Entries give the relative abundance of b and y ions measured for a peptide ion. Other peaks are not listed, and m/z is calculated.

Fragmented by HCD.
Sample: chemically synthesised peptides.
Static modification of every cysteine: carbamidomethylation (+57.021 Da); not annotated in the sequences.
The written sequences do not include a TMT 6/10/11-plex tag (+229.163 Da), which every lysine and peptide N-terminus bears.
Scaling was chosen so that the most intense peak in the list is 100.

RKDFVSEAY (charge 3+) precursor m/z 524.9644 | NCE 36
-----
182.081   59 y1
253.118   14 y2
372.268   1 b2²⁺
386.271   2 b1
429.782   46 b3²⁺
503.316   13 b4²⁺
552.850   13 b5²⁺
596.366   26 b6²⁺
660.887   100 b7²⁺
696.406   19 b8²⁺
-----

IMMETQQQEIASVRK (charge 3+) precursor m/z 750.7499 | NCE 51
-----
343.254   97 b1
376.276   46 y1
451.803   2 y6²⁺
474.295   100 b2
532.377   3 y2
605.335   52 b3
631.445   2 y3
718.477   3 y4
734.378   48 b4
789.514   4 y5
835.426   12 b5
902.598   4 y6
963.484   5 b6
1031.641   2 y7
1091.543   1 b7
-----

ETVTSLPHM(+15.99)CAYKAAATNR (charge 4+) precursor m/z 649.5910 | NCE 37
-----
175.119   20 y1
359.213   7 b1
460.260   13 b2
461.247   6 y4
480.793   12 y7²⁺
532.284   10 y5
546.940   18 y12³⁺
547.806   22 b8²⁺
559.329   21 b3
562.325   21 y8²⁺
579.291   50 y13³⁺
597.843   24 y9²⁺
603.321   12 y6
660.377   26 b4
677.859   71 y10²⁺
712.372   7 b15³⁺
746.384   7 y18³⁺
747.409   100 b5
751.376   28 y11²⁺
819.906   12 y12²⁺
860.493   73 b6
868.432   17 y13²⁺
-----

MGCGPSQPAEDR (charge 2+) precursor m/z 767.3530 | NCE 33
-----
175.119   100 y1
290.146   59 y2
361.211   44 b1
418.232   18 b2
419.188   4 y3
578.263   26 b3
587.278   43 y5
635.284   31 b4
715.337   7 y6
732.337   3 b5
819.369   18 b6
899.422   19 y8
947.428   78 b7
956.443   21 y9
1115.517   9 b9
1116.474   12 y10
1173.495   34 y11
1244.560   22 b10
1359.587   36 b11
-----

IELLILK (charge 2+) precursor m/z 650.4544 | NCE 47
-----
343.254   51 b1
376.276   58 y1
472.297   100 b2
489.360   39 y2
585.381   64 b3
602.444   18 y3
698.465   45 b4
715.528   8 y4
811.549   12 b5
828.612   4 y5
924.633   2 b6
957.655   4 y6
-----

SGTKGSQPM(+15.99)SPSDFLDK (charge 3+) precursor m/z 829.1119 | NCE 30
-----
317.202   7 b1
374.224   2 b2
376.276   79 y1
416.768   6 b4²⁺
445.279   3 b5²⁺
488.795   14 b6²⁺
491.303   25 y2
525.787   12 y7²⁺
552.824   100 b7²⁺
569.303   6 y8²⁺
601.351   6 b8²⁺
604.387   20 y3
674.868   30 b9²⁺
691.347   26 y10²⁺
718.384   42 b10²⁺
751.455   48 y4
810.427   6 b12²⁺
832.529   4 b4
866.482   11 y5
867.940   30 b13²⁺
889.551   4 b5
941.474   7 b14²⁺
953.514   14 y6
976.583   9 b6
998.017   5 b15²⁺
1050.567   69 y7
1055.530   21 b16²⁺
1056.556   18 y15²⁺
1085.067   3 y16²⁺
1104.641   52 b7
1137.599   27 y8
1348.729   3 b9
1381.687   16 y10
1435.762   4 b10
-----

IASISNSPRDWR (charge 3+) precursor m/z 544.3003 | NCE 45
-----
175.119   46 y1
343.254   19 b1
361.198   100 y2
365.193   1 y5²⁺
414.291   26 b2
476.225   5 y3
501.323   47 b3
578.338   1 b9²⁺
614.407   9 b4
635.851   2 b10²⁺
644.823   1 y11²⁺
701.440   8 b5
729.379   1 y5
815.482   3 b6
902.514   2 b7
999.567   1 b8
-----

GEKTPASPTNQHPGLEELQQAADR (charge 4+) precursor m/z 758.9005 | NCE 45
-----
175.119   63 y1
181.095   6 y3²⁺
287.192   6 b1
290.146   5 y2
361.183   7 y3
387.250   7 b3²⁺
401.214   1 y7²⁺
416.234   14 b2
432.220   15 y4
437.774   41 b4²⁺
486.300   3 b5²⁺
521.818   74 b6²⁺
560.279   15 y5
565.335   100 b7²⁺
613.861   3 b8²⁺
621.004   2 b14³⁺
658.698   2 b15³⁺
664.385   31 b9²⁺
688.337   15 y6
701.713   3 b16³⁺
721.406   48 b10²⁺
773.492   13 b3
785.435   19 b11²⁺
801.421   28 y7
853.965   2 b12²⁺
874.540   19 b4
930.464   24 y8
1059.506   22 y9
1129.662   19 b7
1172.591   14 y10
1229.612   34 y11
1326.665   66 y12
1441.805   4 b10
1463.724   2 y13
-----

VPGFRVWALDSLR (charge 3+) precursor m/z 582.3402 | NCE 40
-----
175.119   84 y1
288.203   6 y2
329.239   84 b1
375.235   100 y3
393.745   23 b5²⁺
426.291   1 b2
443.279   2 b6²⁺
483.313   19 b3
490.262   10 y4
536.319   5 b7²⁺
571.837   14 b8²⁺
603.346   13 y5
628.379   7 b9²⁺
630.381   7 b4
631.854   1 y10²⁺
660.365   1 y11²⁺
674.383   23 y6
685.893   48 b10²⁺
708.891   34 y12²⁺
729.409   12 b11²⁺
785.951   4 b12²⁺
860.462   18 y7
959.531   10 y8
1142.667   1 b8
-----

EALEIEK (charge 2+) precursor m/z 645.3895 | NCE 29
-----
359.213   83 b1
376.276   78 y1
430.250   64 b2
505.318   62 y2
543.334   66 b3
618.402   87 y3
672.377   100 b4
747.445   63 y4
785.461   45 b5
860.529   45 y5
914.503   49 b6
931.566   72 y6
-----

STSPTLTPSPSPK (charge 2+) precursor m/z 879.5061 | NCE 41
-----
317.202   29 b1
376.276   15 y1
418.250   29 b2
473.328   100 y2
505.282   44 b3
560.361   10 y3
657.413   42 y4
703.382   33 b5
744.445   14 y5
816.466   22 b6
841.498   27 y6
917.514   14 b7
942.546   6 y7
1055.630   2 y8
1101.599   3 b9
1253.730   1 y10
-----

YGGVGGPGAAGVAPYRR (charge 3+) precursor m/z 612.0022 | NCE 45
-----
175.119   48 y1
296.172   7 y4²⁺
331.220   1 y2
331.690   5 y5²⁺
381.224   1 y6²⁺
393.234   11 b1
409.735   4 y7²⁺
445.254   3 y8²⁺
450.255   10 b2
480.772   2 y9²⁺
507.276   57 b3
509.283   1 y10²⁺
557.809   3 y11²⁺
586.320   3 y12²⁺
591.336   8 y4
606.345   23 b4
614.831   2 y13²⁺
662.373   18 y5
663.366   37 b5
664.365   10 y14²⁺
720.388   100 b6
721.387   32 y16²⁺
761.442   2 y6
817.441   2 b7
818.463   5 y7
830.444   2 b16²⁺
874.462   21 b8
889.500   5 y8
945.499   8 b9
960.537   1 y9
1016.536   5 b10
1017.559   3 y10
1073.558   8 b11
1172.626   2 b12
1228.655   2 y13
-----

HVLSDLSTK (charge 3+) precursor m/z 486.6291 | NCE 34
-----
184.118   1 b1²⁺
239.165   3 y2²⁺
282.681   2 y3²⁺
290.194   17 b3²⁺
333.710   13 b4²⁺
367.229   75 b1
376.276   55 y1
391.224   99 b5²⁺
447.766   3 b6²⁺
466.298   79 b2
477.323   63 y2
491.282   4 b7²⁺
564.355   100 y3
579.382   18 b3
666.414   5 b4
677.440   11 y4
781.441   66 b5
792.466   6 y5
879.498   8 y6
894.525   4 b6
981.557   2 b7
-----